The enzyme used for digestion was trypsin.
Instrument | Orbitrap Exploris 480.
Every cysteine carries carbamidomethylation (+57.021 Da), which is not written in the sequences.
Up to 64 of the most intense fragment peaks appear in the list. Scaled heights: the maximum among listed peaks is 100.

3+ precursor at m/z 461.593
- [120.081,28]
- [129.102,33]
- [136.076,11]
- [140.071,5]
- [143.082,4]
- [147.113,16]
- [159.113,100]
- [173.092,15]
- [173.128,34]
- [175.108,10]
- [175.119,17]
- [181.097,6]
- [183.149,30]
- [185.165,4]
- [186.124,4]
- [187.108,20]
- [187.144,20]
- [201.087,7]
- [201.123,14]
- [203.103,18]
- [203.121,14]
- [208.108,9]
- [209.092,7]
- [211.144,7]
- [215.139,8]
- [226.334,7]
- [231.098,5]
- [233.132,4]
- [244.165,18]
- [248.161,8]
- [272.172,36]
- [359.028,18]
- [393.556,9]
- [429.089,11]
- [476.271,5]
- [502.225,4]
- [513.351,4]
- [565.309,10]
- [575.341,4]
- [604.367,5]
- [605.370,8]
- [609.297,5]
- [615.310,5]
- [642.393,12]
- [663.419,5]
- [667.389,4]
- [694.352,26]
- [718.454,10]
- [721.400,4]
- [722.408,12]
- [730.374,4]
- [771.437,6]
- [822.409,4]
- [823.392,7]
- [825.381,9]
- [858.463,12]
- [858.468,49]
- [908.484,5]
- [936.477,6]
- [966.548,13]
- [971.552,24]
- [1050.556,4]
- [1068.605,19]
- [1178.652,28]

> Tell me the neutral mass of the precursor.
Neutral mass = 3 × (m/z − 1.00728) = 1381.757 Da.

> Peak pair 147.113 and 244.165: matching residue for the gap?
Delta = 97.052; match: proline (P) (residue mass 97.053).

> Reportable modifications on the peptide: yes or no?
No, none.

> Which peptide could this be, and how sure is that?
SVQPISEERIPK [99%]

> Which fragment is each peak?
159.11 = a2 | 858.47 = y7 | 129.10 = y1-H2O | 1178.65 = y10-H2O | 971.55 = y8 | 187.11 = b2 | 1068.61 = y9 | 244.17 = y2 | 147.11 = y1 | 642.39 = y5 | 771.44 = y6 | 502.23 = SEER internal | 513.35 = y4

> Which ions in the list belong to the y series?
y1, y2, y4, y5, y6, y7, y8 and y9.

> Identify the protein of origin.
Septin-9 (Septin9, Q9QZR6), residues 307 to 318 (not unique: other genes encoding it, 1).

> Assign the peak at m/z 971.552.
m/z 971.552 is due to y8, that is, the last 8 residues (ISEERIPK), charge 1+.